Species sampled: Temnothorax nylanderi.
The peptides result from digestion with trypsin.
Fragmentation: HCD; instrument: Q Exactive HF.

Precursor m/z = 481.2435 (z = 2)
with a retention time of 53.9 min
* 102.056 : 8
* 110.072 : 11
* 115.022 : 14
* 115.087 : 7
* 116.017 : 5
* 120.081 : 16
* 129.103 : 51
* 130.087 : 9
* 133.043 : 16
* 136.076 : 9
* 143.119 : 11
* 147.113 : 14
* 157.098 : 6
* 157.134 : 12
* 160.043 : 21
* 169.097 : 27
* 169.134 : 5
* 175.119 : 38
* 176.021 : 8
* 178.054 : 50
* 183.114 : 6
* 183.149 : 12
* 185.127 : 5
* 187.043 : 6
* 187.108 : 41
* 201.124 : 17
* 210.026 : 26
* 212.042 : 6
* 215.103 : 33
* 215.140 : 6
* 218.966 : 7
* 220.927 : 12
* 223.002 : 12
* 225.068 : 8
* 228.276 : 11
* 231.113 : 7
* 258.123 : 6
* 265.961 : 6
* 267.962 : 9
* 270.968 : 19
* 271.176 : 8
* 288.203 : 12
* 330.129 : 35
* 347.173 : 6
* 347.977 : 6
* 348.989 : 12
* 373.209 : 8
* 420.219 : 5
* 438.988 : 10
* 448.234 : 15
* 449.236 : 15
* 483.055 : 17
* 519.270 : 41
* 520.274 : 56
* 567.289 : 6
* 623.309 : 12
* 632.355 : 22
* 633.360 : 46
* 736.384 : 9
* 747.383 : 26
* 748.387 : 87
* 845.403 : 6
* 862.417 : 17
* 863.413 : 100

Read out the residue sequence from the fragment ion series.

At charge 2+, a precursor m/z of 481.2435 gives a neutral mass of 960.472 Da.

y series read C-terminus first; origin at water plus a proton (19.018):
y1 175.119: +156.101 = R
y2 288.203: +113.084 = L/I
y3 448.234: +160.031 = C(+57.02)
y4 519.270: +71.036 = A
y5 632.355: +113.085 = L/I
y6 747.383: +115.028 = D
y7 862.417: +115.034 = D
MH+ exceeds the last y ion by 99.06, corresponding to V

From a start of one proton (1.007), the b ions read from the N-terminal end:
b2 215.103: +214.096 = a mass that would fit D + V
b3 330.129: +115.026 = D

This spectrum was matched to VDDLAC(+57.02)LR, which has a computed mass of 960.470 Da. The steps do not tell L from I, so the letters chosen there are not shown by the ladders.

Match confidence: 99%
Fragment assignments: 133.043: C(cam) immonium, 175.119: y1, 187.108: a2, 215.103: b2, 271.176: y2-NH3, 288.203: y2, 330.129: b3, 448.234: y3, 519.270: y4, 632.355: y5, 747.383: y6, 862.417: y7